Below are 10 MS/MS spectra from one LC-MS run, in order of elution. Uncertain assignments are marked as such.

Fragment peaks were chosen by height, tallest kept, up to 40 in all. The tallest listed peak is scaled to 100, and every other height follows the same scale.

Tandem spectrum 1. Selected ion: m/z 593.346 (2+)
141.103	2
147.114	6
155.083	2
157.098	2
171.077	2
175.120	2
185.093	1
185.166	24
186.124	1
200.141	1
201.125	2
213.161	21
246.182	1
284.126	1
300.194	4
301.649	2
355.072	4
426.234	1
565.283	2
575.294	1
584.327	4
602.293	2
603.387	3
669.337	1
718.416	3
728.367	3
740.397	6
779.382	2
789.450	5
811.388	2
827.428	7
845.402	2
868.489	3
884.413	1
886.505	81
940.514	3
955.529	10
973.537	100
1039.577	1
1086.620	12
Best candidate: VLSPADK[Methyl]TNVK (85%)
Explained intensity: 85% | Bond coverage: 8 of 10
Matched peaks:
y1: 147.114
y2: 246.182
y5: 603.387
y6: 718.416
y7: 789.450
y8: 886.505
y9: 973.537
y10: 1086.620
b2: 213.161
b3: 300.194
b9: 940.514
b10: 1039.577
y8-H2O: 868.489
y9-H2O: 955.529
a2: 185.166
internal SP-CO: 157.098
internal SP: 185.093
internal LS: 201.125
internal PAD: 284.126
internal PADK[Methyl]: 426.234

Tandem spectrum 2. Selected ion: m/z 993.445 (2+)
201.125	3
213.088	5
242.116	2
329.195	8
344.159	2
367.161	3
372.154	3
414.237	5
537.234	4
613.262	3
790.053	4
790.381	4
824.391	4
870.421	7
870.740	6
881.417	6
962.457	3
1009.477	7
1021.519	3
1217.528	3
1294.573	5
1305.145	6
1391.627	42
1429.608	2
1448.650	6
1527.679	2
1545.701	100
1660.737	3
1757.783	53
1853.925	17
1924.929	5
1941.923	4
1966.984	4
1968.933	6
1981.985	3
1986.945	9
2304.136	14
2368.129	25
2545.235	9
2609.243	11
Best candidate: DIPDPGPP[Oxidation]GDQGPP[Oxidation]GP[Oxidation]DGPR (40%) / DIPDPGPP[Oxidation]GDQGP[Oxidation]P[Oxidation]GPDGPR (30%)
Matched peaks for the leading candidate:
y3: 329.195
y8: 824.391
y9: 881.417
y10: 1009.477
y13: 1294.573
y14: 1391.627
y15: 1448.650
y16: 1545.701
y17: 1660.737
y18: 1757.783
y16-H2O: 1527.679
a2: 201.125
internal PD: 213.088
internal PDPG: 367.161
internal PGPP[Oxidation]GD: 537.234

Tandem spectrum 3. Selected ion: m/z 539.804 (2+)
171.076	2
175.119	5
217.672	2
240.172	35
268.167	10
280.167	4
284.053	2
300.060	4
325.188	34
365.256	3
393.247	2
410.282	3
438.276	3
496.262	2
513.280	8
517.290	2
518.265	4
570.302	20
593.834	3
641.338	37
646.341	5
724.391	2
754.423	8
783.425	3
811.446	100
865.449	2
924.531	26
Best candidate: [Carbamidomethyl]-LPGLELSHR (55%) / PVQLTDHIR (5%)
Matched peaks for the leading candidate:
y1: 175.119
y5: 641.338
y6: 754.423
y7: 811.446
b2: 268.167
b3: 325.188
b4: 438.276
a2: 240.172

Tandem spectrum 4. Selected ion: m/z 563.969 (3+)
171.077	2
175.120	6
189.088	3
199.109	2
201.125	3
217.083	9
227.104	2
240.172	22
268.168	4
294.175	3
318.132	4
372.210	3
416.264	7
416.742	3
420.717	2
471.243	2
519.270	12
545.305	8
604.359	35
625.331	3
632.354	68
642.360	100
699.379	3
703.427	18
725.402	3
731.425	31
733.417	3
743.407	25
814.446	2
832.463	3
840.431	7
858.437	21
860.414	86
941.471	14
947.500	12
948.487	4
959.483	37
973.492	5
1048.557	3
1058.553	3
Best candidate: GR[Methyl]GFSIVTDTPELQR (85%)
Explained intensity: 76% | Bond coverage: 9 of 14
Matched peaks:
y1: 175.120
y3: 416.264
y4: 545.305
y5: 642.360
y6: 743.407
y6^2+: 372.210
y7: 858.437
y8: 959.483
y9: 1058.553
b5: 519.270
b6: 632.354
b7: 731.425
b8^2+: 416.742
b9: 947.500
b10: 1048.557
y5-NH3: 625.331
y6-H2O: 725.402
y7-H2O: 840.431
y7-H2O^2+: 420.717
y8-H2O: 941.471
y8-H2O^2+: 471.243
a6: 604.359
a7: 703.427
internal TD-CO: 189.088
internal TP: 199.109
internal SI: 201.125
internal TD: 217.083
internal PE: 227.104
internal TDT: 318.132

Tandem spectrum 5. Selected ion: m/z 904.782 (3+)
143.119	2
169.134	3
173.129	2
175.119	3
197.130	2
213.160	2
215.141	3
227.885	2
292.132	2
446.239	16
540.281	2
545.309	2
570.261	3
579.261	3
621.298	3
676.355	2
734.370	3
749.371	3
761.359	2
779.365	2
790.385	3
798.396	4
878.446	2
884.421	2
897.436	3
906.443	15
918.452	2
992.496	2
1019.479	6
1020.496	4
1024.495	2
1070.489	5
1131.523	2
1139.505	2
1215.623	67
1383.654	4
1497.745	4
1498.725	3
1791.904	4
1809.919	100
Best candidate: EK[Methyl]FSDASYQSINIPVTQNMVPSSR (65%) / E[Methyl]KFSDASYQSINIPVTQNMVPSSR (15%) / EKFSD[Methyl]ASYQSINIPVTQNMVPSSR (10%)
Matched peaks for the leading candidate:
y1: 175.119
y4: 446.239
y5: 545.309
y6: 676.355
y7: 790.385
y8: 918.452
y11: 1215.623
b5: 621.298
b7: 779.365
b9: 1070.489
b10^2+: 579.261
b13: 1497.745
b13^2+: 749.371
b7-H2O: 761.359
b10-H2O: 1139.505
b10-H2O^2+: 570.261
internal PV-CO: 169.134
internal PV: 197.130
internal YQ: 292.132
internal PVTQN: 540.281

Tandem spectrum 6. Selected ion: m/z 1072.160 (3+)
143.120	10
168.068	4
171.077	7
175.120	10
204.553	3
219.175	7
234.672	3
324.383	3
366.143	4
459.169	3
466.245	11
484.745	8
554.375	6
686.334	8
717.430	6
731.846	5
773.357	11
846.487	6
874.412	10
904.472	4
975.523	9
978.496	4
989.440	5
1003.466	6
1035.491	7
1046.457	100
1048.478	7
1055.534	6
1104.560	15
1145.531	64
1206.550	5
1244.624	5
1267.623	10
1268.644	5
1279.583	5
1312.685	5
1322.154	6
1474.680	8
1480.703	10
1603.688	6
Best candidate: AIK[Methyl]QVYEEEYGSSLEDDVVGDTSGYYQR (85%)
Explained intensity: 74% | Bond coverage: 17 of 27
Matched peaks:
y1: 175.120
y3: 466.245
y5: 686.334
y6: 773.357
y7: 874.412
y8: 989.440
y9: 1046.457
y10: 1145.531
y11: 1244.624
y13: 1474.680
y14: 1603.688
b5: 554.375
b6: 717.430
b7: 846.487
b8: 975.523
b9: 1104.560
b10: 1267.623
b18^2+: 1035.491
b13-H2O: 1480.703

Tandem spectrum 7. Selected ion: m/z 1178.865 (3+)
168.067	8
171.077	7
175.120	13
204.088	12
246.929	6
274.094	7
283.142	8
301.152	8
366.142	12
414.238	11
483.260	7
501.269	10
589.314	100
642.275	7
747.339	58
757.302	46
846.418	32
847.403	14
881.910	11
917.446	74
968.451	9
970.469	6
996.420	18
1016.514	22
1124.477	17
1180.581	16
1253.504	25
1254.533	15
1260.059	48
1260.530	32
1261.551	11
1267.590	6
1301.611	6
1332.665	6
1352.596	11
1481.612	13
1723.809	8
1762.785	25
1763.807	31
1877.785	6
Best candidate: [Carbamidomethyl]-VSGISMDVAVPEETGQDPALEVEQC[Carbamidomethyl]SC[Carbamidomethyl]PPGYR (75%)
Matched peaks:
y1: 175.120
y5: 589.314
y8: 996.420
y9: 1124.477
y10: 1253.504
y11: 1352.596
y12: 1481.612
y15: 1762.785
y15^2+: 881.910
y16: 1877.785
y22^2+: 1260.059
b3: 301.152
b4: 414.238
b5: 501.269
b7: 747.339
b8: 846.418
b9: 917.446
b10: 1016.514
b3-H2O: 283.142
b5-H2O: 483.260
internal PEETGQ: 642.275

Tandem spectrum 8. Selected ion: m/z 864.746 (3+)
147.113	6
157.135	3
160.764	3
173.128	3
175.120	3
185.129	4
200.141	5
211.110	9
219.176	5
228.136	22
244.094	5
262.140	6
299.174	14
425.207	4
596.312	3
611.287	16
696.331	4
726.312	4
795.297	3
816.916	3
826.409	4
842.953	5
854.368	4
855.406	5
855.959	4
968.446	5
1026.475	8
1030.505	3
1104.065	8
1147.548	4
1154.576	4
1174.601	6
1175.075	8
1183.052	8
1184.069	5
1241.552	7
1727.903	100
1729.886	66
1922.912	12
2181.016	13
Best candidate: VQALEEANNDLENK[Carbamidomethyl]IQDWYDK (50%) / VQALEEANNDLE[Carbamidomethyl]NKIQDWYDK (15%) / VQALEEANND[Carbamidomethyl]LENKIQDWYDK (5%)
Matched peaks for the leading candidate:
y1: 147.113
y2: 262.140
y3: 425.207
y4: 611.287
y5: 726.312
y6: 854.368
y15: 1922.912
y16^2+: 1026.475
y17: 2181.016
y18^2+: 1147.548
y19^2+: 1183.052
b2: 228.136
b3: 299.174
b8: 855.406
b2-NH3: 211.110
a2: 200.141

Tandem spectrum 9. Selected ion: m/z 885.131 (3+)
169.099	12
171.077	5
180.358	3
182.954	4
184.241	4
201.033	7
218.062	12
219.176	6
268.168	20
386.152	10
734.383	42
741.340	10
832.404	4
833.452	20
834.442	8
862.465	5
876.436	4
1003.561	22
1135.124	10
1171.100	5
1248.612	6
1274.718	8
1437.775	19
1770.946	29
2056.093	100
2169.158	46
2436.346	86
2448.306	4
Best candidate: GC[Carbamidomethyl]PAVLPIDH[Carbamidomethyl]VYGTLGIVGATTTQR (35%)
Matched peaks:
y7: 734.383
y8: 833.452
y10: 1003.561
y13: 1274.718
y14: 1437.775
y19: 2056.093
y20: 2169.158
y23: 2436.346
b2: 218.062
b4: 386.152
internal PA: 169.099
internal PAV: 268.168

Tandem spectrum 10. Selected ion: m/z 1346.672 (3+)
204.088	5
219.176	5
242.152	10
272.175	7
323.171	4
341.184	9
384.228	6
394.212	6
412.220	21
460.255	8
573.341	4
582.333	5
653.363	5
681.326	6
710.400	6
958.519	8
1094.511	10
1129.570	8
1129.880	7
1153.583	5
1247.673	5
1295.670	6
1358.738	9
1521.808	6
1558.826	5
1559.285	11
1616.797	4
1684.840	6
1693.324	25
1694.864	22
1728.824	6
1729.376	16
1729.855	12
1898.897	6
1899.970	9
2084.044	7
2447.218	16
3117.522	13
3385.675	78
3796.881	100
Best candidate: LQPGSVAPGN[Deamidated]GEEVISFATVTDSTSAYSSLLTFHLSTPR (30%)
Matched peaks:
y2: 272.175
y4: 460.255
y5: 573.341
y6: 710.400
y8: 958.519
y12: 1358.738
y13: 1521.808
y19: 2084.044
y32: 3385.675
y32^2+: 1693.324
y33^2+: 1728.824
y37: 3796.881
b2: 242.152
b6: 582.333
b7: 653.363
y32-NH3^2+: 1684.840
internal PGSV: 341.184
internal PGSVA: 412.220

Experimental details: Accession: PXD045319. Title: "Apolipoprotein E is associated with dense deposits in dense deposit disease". Taxonomy: Homo sapiens. Experimental condition: material: laser-microdissected glomeruli (FFPE kidney biopsy); clinical group: dense deposit disease. Proteins were subjected to digestion with trypsin.